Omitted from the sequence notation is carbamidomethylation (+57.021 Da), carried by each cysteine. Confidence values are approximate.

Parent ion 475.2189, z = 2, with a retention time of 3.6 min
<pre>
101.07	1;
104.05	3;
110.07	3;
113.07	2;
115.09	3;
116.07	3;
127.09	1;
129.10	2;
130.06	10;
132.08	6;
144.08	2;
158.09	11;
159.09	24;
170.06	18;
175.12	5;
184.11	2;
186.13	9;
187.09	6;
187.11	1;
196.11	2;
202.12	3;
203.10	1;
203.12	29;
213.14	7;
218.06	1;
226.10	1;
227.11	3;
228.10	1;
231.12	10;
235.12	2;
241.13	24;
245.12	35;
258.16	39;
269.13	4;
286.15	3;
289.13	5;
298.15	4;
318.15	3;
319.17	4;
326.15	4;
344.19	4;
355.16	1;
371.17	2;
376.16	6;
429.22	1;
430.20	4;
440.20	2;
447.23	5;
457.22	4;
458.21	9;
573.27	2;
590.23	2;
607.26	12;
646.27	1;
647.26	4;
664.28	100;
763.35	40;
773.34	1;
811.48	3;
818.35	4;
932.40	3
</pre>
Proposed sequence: WVGCQGSR - firm
Modifications: only the fixed ones
Matched intensity: 58%
Neutral mass: 948.423 Da
Order not fixed by the main ion series: G6-S7
Matched peaks: 175.12 y1, 319.17 y3, 447.23 y4, 607.26 y5, 664.28 y6, 763.35 y7, 286.15 b2, 158.09 y1-NH3, 245.12 y2-NH3, 429.22 y4-H2O, 430.20 y4-NH3, 590.23 y5-NH3, 646.27 y6-H2O, 647.26 y6-NH3, 258.16 a2, 218.06 int. GC, 101.07 imm(Q), 159.09 imm(W)

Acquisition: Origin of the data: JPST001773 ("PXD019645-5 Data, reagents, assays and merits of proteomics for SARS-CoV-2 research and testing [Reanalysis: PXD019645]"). Proteolytic enzyme: trypsin. Instrument of acquisition: Orbitrap Fusion Lumos.